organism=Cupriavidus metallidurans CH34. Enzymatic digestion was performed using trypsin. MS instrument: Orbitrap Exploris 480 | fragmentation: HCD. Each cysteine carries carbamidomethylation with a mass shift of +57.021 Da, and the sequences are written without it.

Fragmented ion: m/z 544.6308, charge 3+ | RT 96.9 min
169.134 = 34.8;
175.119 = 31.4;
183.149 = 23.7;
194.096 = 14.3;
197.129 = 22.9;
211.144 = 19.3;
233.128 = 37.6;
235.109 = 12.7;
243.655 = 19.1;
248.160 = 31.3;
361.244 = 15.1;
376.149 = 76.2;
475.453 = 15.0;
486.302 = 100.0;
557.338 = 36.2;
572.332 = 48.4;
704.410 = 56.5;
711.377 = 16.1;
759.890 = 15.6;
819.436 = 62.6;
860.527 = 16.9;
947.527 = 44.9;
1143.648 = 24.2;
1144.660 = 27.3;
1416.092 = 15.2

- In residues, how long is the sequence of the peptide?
  14 residues in total.

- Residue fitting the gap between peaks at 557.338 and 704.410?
  Gap: 147.072 | Match: phenylalanine (F) | Residue mass: 147.068

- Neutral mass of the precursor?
  1630.871 Da, from (m/z − 1.00728) × 3.

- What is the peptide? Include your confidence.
  1. LPYDPVKDFAPITR (prob. 99%)

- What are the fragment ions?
  486.302 y4, 376.149 int PYD, 819.436 y7, 704.410 y6, 572.332 y10++, 947.527 y8, 557.338 y5, 169.134 int PV-CO, 175.119 y1, 1144.660 y10 isotope, 1143.648 y10, 183.149 a2, 197.129 int PV, 211.144 b2, 243.655 y4++, 711.377 y12++, 759.890 y13++

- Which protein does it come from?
  Extra-cytoplasmic Solute Receptor (bug, Q1LH33), residues 118 to 131.

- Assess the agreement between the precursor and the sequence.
  The calculated value is m/z 544.6312, and the resulting error is -0.8 ppm.